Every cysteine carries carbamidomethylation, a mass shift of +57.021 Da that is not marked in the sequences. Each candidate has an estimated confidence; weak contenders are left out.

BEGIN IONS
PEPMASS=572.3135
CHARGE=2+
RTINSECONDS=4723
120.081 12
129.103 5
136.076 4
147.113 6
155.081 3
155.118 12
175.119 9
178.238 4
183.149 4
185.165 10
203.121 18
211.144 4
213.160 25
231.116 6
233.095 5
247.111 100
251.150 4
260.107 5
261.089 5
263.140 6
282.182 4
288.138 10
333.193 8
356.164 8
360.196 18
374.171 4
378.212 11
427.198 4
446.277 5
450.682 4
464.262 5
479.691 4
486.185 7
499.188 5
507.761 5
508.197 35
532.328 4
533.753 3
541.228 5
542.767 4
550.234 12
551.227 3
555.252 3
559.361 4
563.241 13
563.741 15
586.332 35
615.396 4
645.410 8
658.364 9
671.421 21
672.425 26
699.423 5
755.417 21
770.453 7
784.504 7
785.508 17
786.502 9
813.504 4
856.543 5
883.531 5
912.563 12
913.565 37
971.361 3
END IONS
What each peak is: y1 +R 175.119; y6 586.332; y7 +I 699.423; y8 +A 770.453; y9 +L 883.531; b2 +EM 261.089; b3 +L 374.171; b3-H2O 356.164; b4-H2O 427.198; a2 233.095
Rank 1: EMLAIPGLGSR
P(correct): 90%
PTMs: none | Precursor mass error: +0.6 ppm | Explained intensity: 13% | Bond coverage: 5 of 10 | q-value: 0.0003 | Order not shown by the fragments: E1-M2, P6-S10
Looks chimeric with: VMGALGAALLAR (2+), giving b2 231.116; b3 288.138; y7 671.421; y8 784.504; y10 912.563

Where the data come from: Sample origin: Moorella thermoacetica ATCC 39073. Sample details: strain: ATCC 39073. The protein sample was treated with trypsin for digestion. The measurements used Orbitrap Fusion Lumos as the mass spectrometer and HCD for fragmentation.